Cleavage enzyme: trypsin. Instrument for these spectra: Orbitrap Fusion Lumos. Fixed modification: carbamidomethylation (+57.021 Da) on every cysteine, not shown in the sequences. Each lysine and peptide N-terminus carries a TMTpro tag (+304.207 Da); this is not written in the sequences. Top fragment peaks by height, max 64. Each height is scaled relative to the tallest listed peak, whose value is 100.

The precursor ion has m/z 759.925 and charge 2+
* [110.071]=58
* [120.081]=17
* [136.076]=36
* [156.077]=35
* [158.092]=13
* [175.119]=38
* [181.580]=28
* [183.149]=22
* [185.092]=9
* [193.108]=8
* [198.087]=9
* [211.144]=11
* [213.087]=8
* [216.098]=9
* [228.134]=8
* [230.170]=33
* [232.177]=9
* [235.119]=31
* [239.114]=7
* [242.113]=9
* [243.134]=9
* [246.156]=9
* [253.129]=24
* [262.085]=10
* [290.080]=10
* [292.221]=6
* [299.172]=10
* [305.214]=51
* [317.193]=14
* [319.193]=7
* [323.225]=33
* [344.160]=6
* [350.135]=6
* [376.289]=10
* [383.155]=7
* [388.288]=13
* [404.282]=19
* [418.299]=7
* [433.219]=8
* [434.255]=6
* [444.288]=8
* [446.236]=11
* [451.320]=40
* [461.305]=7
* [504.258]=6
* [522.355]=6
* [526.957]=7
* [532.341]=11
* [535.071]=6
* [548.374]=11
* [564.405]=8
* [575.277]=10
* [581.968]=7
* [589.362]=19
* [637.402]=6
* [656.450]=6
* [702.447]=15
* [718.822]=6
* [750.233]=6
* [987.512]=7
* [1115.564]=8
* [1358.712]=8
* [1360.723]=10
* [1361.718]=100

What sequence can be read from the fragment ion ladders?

Precursor m/z = 759.925, charge = 2+, neutral mass = 1517.835 Da.

The y series is read from the C-terminus and starts from water plus a proton (19.018):
y1 175.119: +156.101 = R
y2 246.156: +71.037 = A
y3 317.193: +71.037 = A
y4 446.236: +129.043 = E
y5 575.277: +129.041 = E
y(n) 987.512: +412.235 = a gap of unknown composition
y(n) 1115.564: +128.052 = Q
Taking the last y ion from MH+ leaves 403.28 = V with the terminal +304.21

Here is the b series, read from the N-terminus and starting from a proton (1.007):
b1 404.282: +403.275 = V with the terminal +304.21
b2 532.341: +128.059 = Q
b3 589.362: +57.021 = G
b4 702.447: +113.085 = L/I

b 702.447 plus y 575.277 differs from the neutral mass plus two protons by 242.13 = a gap that fits E + L/I (order open)

Combined: VQGL[242.13]EEAAR. These steps give only the mass of each gap. Each L may be isoleucine.

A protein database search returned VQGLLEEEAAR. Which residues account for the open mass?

- LE: calculated 242.127, observed 242.13
Its calculated mass is 1517.837 Da, and the precursor gives 1517.835.

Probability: 0.99
Annotated peaks: {"y1-NH3": 158.092, "y1": 175.119, "y2": 246.156, "whole tag": 305.214, "y3": 317.193, "a1": 376.289, "b1": 404.282, "y4": 446.236, "b2": 532.341, "y5": 575.277, "b3": 589.362, "b4": 702.447, "y9": 987.512, "y10": 1115.564}